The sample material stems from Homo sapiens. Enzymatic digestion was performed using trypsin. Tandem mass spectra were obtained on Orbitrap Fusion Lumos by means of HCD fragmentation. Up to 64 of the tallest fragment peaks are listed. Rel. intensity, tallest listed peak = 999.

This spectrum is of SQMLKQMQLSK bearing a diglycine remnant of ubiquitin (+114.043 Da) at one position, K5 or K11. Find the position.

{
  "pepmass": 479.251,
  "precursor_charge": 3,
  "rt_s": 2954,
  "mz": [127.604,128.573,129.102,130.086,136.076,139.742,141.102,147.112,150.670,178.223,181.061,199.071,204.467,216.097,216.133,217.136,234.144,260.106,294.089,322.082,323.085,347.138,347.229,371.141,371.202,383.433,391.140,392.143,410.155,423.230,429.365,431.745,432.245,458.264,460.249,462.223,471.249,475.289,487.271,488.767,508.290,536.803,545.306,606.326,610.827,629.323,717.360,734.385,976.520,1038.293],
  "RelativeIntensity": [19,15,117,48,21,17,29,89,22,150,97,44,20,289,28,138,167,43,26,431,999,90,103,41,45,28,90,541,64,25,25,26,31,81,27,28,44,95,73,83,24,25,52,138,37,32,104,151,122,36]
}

On the basis of y2 at 234.144, y5 at 606.326 and y6 at 734.385, the site that fits is K5, not K11. The modification resides on K5; written in full, SQMLK[GG]QMQLSK.

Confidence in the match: 99%
Fragment assignments: 129.102 -> y1-H2O, 130.086 -> y1-NH3, 147.112 -> y1, 199.071 -> b2-NH3, 216.097 -> b2, 216.133 -> y2-H2O, 234.144 -> y2, 347.138 -> b3, 347.229 -> y3, 458.264 -> y4-NH3, 475.289 -> y4, 487.271 -> int. MLK[GG], 488.767 -> y7^2, 545.306 -> y8^2, 606.326 -> y5, 610.827 -> y9^2, 717.360 -> y6-NH3, 734.385 -> y6, 976.520 -> y7